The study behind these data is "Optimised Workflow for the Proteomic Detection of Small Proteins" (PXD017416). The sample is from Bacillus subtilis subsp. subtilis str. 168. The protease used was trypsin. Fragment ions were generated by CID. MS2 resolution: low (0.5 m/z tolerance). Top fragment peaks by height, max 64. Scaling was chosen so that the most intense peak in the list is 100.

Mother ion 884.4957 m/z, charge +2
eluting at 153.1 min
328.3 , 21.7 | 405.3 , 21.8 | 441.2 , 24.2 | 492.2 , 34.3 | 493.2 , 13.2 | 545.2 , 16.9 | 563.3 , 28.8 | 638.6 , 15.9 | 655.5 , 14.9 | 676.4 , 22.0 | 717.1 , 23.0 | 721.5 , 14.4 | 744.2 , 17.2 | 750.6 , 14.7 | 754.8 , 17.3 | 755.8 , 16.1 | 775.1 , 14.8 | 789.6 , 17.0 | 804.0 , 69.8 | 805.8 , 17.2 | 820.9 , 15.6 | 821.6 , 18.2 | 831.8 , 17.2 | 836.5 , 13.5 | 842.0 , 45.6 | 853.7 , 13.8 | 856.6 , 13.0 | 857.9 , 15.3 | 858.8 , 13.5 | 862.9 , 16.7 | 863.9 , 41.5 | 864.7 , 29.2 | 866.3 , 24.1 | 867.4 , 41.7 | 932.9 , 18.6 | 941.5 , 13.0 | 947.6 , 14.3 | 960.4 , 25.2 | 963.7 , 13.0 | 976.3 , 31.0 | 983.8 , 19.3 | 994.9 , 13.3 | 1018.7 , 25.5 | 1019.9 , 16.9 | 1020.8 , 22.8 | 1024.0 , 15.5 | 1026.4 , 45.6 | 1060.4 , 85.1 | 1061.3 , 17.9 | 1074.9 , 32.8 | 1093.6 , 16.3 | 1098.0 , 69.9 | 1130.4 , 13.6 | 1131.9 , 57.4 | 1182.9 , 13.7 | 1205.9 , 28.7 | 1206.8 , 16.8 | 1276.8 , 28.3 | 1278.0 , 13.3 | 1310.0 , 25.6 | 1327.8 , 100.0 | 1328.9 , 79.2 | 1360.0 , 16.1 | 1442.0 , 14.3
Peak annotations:
- y3, 405.3
- y4, 492.2
- y5, 563.3
- y6, 676.4
- y7, 789.6
- y9, 947.6
- y10, 1018.7
- y11, 1131.9
- y13, 1327.8
- b3, 328.3
- b4, 441.2
- b7, 750.6
- b8, 821.6
- b12, 1205.9
- b13, 1276.8
- y5-H2O, 545.2
- y4 iso1, 493.2
- y10 iso1, 1019.9
- b12 iso1, 1206.8
- b13 iso1, 1278.0
- y13 iso1, 1328.9
Hits:
1. [+43.0058]-NAVLPVIAASLLASEEK (confidence 90%)
Molecular formula: C78H134N20O26
Precursor mass error: -0.5 ppm
Cleavages seen: 10 of 16
Measured neutral mass: 1766.977 Da
Residues whose order the peaks leave open: N1-V3, P5-V6, A9-S10, E15-K17